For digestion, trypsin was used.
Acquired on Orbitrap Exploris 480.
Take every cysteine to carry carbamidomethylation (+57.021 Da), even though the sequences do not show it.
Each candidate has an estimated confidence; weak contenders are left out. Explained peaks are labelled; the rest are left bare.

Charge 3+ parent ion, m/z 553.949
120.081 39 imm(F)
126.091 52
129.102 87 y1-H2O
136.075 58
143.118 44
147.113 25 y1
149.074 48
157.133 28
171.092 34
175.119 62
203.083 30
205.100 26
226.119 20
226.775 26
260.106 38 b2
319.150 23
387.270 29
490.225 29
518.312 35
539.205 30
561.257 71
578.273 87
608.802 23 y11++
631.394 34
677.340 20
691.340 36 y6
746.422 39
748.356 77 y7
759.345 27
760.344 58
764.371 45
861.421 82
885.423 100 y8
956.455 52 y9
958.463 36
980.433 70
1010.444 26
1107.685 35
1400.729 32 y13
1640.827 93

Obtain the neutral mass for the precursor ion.
The m/z less the proton mass (1.00728), all multiplied by 3, is 1658.825 Da.

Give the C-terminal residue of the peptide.
K, lysine.

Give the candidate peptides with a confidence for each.
#1 MQAIFLAHGPGFNEK 99%

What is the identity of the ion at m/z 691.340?
m/z 691.340 represents y6, namely the last 6 residues (PGFNEK), charge 1+.